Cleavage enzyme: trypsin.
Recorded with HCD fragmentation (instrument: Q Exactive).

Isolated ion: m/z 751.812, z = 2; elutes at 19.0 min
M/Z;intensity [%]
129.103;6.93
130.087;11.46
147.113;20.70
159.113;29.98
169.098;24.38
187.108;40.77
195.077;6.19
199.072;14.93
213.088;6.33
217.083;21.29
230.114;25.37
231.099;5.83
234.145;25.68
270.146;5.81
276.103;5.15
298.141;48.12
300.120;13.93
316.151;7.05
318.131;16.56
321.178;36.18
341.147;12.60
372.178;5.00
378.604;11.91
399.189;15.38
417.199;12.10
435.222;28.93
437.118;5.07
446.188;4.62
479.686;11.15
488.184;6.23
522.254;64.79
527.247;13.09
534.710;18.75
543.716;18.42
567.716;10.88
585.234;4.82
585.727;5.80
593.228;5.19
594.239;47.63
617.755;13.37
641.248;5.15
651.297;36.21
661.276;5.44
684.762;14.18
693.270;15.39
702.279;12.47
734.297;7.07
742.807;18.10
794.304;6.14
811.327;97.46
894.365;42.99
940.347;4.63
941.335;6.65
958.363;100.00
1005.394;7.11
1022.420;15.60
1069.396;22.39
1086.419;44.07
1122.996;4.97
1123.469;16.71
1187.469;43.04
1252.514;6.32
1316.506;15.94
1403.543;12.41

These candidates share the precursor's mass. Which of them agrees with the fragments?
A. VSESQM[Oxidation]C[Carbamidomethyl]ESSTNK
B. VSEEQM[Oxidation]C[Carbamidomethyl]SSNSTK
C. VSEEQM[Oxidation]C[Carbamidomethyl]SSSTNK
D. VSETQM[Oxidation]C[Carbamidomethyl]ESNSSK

(D)

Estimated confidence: high
Identified fragments:
129.103,y1-H2O
130.087,y1-NH3
147.113,y1
159.113,a2
169.098,b2-H2O
187.108,b2
199.072,int(SE-H2O)
213.088,int(ET-H2O)
217.083,int(SE)
230.114,int(TQ)
231.099,int(ET)
234.145,y2
276.103,int(QM[Oxidation])
298.141,b3-H2O
300.120,int(SET-H2O)
316.151,b3
318.131,int(SET)
321.178,y3
399.189,b4-H2O
417.199,b4
435.222,y4
437.118,int(M[Oxidation]C[Carbamidomethyl]E)
446.188,int(SETQ)
479.686,y8++
522.254,y5
527.247,b5-H2O
534.710,y9-H2O++
543.716,y9++
585.234,y10-H2O++
585.727,y10-NH3++
594.239,y10++
651.297,y6
693.270,y12-H2O++
702.279,y12++
742.807,precursor-H2O++
794.304,y7-NH3
811.327,y7
894.365,y8-CH4SO
940.347,y8-H2O
941.335,y8-NH3
958.363,y8
1022.420,y9-CH4SO
1069.396,y9-NH3
1086.419,y9
1123.469,y10-CH4SO
1187.469,y10
1252.514,y11-CH4SO
1316.506,y11
1403.543,y12